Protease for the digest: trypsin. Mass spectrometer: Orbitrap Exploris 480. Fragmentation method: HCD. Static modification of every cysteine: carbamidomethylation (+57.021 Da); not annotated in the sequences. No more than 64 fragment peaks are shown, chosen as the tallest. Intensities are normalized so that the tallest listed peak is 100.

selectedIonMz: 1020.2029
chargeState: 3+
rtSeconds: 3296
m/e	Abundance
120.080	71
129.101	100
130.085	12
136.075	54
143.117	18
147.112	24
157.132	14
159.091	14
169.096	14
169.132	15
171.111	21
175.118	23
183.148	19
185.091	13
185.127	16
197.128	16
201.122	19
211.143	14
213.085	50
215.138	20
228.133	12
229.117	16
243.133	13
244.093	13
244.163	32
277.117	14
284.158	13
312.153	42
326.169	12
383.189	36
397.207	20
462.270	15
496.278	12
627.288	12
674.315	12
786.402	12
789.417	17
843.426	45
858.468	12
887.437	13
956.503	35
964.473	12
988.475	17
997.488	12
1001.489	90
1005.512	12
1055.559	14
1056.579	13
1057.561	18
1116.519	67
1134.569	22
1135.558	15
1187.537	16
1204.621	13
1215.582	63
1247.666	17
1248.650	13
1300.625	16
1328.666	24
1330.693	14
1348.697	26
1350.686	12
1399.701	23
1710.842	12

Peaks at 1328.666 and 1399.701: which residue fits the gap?
A residue mass of 71.037, that of alanine (A), matches the observed gap of 71.035.

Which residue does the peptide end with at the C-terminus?
K = lysine.

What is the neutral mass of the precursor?
Mass (neutral) 3057.587 Da, computed as (m/z − 1.00728) × 3.

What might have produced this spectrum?
* GIKYPIADFEITPDVAIVDPDLAETMPK 90%

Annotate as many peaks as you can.
- 120.080: imm F
- 129.101: y1-H2O
- 130.085: y1-NH3
- 136.075: imm Y
- 143.117: a2
- 147.112: y1
- 157.132: internal IA-CO
- 171.111: b2
- 183.148: internal PI-CO
- 185.091: internal PD-CO
- 185.127: internal IA
- 197.128: internal IT-H2O
- 201.122: internal DL-CO
- 211.143: internal PI
- 213.085: internal PD
- 215.138: internal IT
- 229.117: internal DL
- 243.133: internal EI
- 244.163: y2
- 277.117: internal FE
- 312.153: internal PDV
- 326.169: internal PDL
- 383.189: internal PDVA
- 397.207: internal PIAD
- 462.270: b4
- 789.417: y7
- 858.468: b8
- 1001.489: y9
- 1116.519: y10
- 1134.569: b10
- 1135.558: b21²⁺
- 1215.582: y11
- 1247.666: b11
- 1328.666: y12
- 1330.693: b12-H2O
- 1348.697: b12
- 1399.701: y13
- 1710.842: y16

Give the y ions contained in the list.
y1, y2, y7, y9, y10, y11, y12, y13 and y16.